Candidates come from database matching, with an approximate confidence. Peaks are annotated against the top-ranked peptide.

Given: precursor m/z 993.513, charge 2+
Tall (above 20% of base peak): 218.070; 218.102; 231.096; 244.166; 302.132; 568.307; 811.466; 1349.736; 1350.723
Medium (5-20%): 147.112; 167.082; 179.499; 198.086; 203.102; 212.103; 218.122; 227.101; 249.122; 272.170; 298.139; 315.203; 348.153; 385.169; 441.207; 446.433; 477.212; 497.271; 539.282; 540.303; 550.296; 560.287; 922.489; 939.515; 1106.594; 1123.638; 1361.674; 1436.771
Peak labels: y1+ +K (147.112), y2+ +P (244.166), y3+ +A (315.203), y9+ (811.466), y10+ +Q (939.515), y12+ +AL (1123.638), y14+ +PE (1349.736), y15+ +S (1436.771), b2+ +TE (231.096), b3+ +A (302.132), y10-NH3+ (922.489), a2+ (203.102), int(PGG) (212.103), int(PE) (227.101), int(FT) (249.122), int(PEA) (298.139), int(EAF) (348.153), int(SPEA) (385.169), int(PGGTAL) (497.271), int(PEALQ) (539.282)
Peptide: TEAFTSPEALQPGGTALAPK
Estimated confidence: 99%
Elemental formula: C88H140N22O30
Theoretical neutral mass: 1985.0106 Da
Cleavages seen: 10 of 19
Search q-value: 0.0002
Protein's organism: Homo sapiens
Order taken from the database: T1-E2, F4-T5, P7-E8, A9-L10, P12-L17

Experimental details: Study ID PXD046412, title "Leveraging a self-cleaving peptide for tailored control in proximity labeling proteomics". The sample derives from Homo sapiens. Digestion protease: trypsin. Source instrument: Q Exactive HF. Peaks come from MaxQuant's processed lists, in which most multiply charged fragments are given as 1+.